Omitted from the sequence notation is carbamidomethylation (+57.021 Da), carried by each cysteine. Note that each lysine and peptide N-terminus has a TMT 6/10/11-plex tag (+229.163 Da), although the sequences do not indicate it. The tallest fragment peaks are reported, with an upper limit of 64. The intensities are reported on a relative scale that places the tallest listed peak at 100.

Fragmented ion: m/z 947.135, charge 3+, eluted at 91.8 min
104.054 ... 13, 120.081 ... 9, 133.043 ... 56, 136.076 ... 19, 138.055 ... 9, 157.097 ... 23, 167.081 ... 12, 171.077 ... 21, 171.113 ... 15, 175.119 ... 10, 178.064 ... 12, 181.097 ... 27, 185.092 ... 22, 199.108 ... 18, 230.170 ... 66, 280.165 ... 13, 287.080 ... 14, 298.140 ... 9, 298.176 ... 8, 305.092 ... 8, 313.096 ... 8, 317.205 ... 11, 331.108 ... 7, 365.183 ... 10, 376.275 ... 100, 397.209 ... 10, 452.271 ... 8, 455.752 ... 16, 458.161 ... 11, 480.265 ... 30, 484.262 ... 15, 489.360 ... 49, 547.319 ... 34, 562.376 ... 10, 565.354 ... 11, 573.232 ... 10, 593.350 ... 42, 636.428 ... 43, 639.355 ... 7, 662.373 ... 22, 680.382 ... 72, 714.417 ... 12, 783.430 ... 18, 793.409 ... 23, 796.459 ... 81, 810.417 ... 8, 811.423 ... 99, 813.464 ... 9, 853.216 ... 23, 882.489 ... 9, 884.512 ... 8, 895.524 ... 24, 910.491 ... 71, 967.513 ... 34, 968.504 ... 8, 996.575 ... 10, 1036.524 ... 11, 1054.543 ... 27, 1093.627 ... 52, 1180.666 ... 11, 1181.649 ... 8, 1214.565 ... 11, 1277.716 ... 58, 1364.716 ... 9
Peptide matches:
1. SYLSMVGSCCTSPSPTVCFLK: 99%
Modified residues: only the fixed ones | Chemical formula: C117[13C]8H201N27[15N]2O37S4 | Calculated mass: 2838.3830 Da | Precursor neutral mass: 2838.383 Da | Stretches of unproven order: C10-S12
Interpreted peaks: immonium M = 104.054 | immonium F = 120.081 | immonium C(cam) = 133.043 | immonium Y = 136.076 | internal VG = 157.097 | internal SP-H2O = 167.081 | internal PT-CO = 171.113 | internal PT-H2O = 181.097 | internal SP = 185.092 | internal PT = 199.108 | cleaved tag = 230.170 | internal PTV-H2O = 280.165 | internal GSC-H2O = 287.080 | internal PTV = 298.176 | internal GSC = 305.092 | b1 = 317.205 | y1 = 376.275 | a2 = 452.271 | b2 = 480.265 | y2 = 489.360 | y7^2+ = 547.319 | a3 = 565.354 | b3 = 593.350 | y3 = 636.428 | y9^2+ = 639.355 | b4-H2O = 662.373 | b4 = 680.382 | a5 = 783.430 | b5-H2O = 793.409 | y4 = 796.459 | b5 = 811.423 | y5 = 895.524 | b6 = 910.491 | b7 = 967.513 | y6 = 996.575 | b8 = 1054.543 | y7 = 1093.627 | y8 = 1180.666 | b9 = 1214.565 | y9 = 1277.716

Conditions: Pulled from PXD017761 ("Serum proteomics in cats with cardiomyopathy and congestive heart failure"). The material is from Felis catus. The study looks for serum protein biomarkers of feline primary cardiomyopathy with congestive heart failure. Serum from cats with cardiomyopathy and congestive heart failure, cats with asymptomatic cardiomyopathy and healthy cats was compared by TMT-based quantitative proteomics. Each run is a TMT sixplex pool of five samples plus a pooled internal standard. Sample conditions: material: serum. Proteins were digested with trypsin. These spectra were measured on Q Exactive.